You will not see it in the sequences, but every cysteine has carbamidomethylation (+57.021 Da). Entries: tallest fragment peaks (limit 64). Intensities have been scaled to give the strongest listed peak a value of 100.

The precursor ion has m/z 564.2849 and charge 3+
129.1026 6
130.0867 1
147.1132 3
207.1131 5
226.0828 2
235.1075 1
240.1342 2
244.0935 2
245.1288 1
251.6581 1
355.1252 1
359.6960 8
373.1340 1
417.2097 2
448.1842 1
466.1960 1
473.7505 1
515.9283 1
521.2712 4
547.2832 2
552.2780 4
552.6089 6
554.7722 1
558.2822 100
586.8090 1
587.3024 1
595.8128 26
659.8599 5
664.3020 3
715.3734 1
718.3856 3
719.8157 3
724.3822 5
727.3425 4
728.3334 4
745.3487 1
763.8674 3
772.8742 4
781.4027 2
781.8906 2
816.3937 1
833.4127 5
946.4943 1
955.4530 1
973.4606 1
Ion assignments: 147.1132: y1 +K, 251.6581: y4^2 +RAQ, 718.3856: y6 +SE, 359.6960: y6^2, 833.4127: y7 +D, 417.2097: y7^2, 946.4943: y8 +I, 473.7505: y8^2, 547.2832: y9^2 +F, 595.8128: y10^2 +P, 659.8599: y11^2 +K, 724.3822: y12^2 +E, 781.4027: y13^2 +N, 521.2712: y13^3, 244.0935: b2 +EN, 373.1340: b3 +E, 745.3487: b6 +KPF, 973.4606: b8 +ID, 772.8742: b13^2, 129.1026: y1-18, 130.0867: y1-17, 816.3937: y7-17, 586.8090: y10-18^2, 587.3024: y10-17^2, 715.3734: y12-18^2, 226.0828: b2-18, 355.1252: b3-18, 727.3425: b6-18, 728.3334: b6-17, 955.4530: b8-18, 763.8674: b13-18^2, 558.2822: prec-18^3, 245.1288: internal-PF
Leading candidate: ENEKPFIDSERAQK
Confidence: high
Molecular formula: C72H115N21O26
Calculated mass: 1689.8322 Da
Share of listed intensity explained: 87%

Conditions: Conditions of this sample: run type: standard. Note that fragmentation was by HCD. Source: synthetic peptides.